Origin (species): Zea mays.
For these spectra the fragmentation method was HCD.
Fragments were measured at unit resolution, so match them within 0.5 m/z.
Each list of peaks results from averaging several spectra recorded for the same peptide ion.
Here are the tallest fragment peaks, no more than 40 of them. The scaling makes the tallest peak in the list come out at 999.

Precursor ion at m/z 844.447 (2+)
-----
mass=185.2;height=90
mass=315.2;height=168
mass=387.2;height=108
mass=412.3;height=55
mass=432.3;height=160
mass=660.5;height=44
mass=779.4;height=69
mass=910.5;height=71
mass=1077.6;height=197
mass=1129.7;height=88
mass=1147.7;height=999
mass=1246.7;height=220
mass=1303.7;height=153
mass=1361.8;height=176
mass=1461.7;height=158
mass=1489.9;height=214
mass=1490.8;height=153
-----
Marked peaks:
432.3: y3
1129.7: y10-H2O
1147.7: y10
1246.7: y11
1303.7: y12
1489.9: y14
1490.8: y14 isotope
Putative peptide: VVEGGVAETTSLLEQR (very likely)
Modified residues: none | Formula: C71H122N20O27 | Calculated monoisotopic mass: 1686.8788 Da | Backbone bonds with an ion: 5 of 15 | Order taken from the database: E3-G4, A7-L13, E14-R16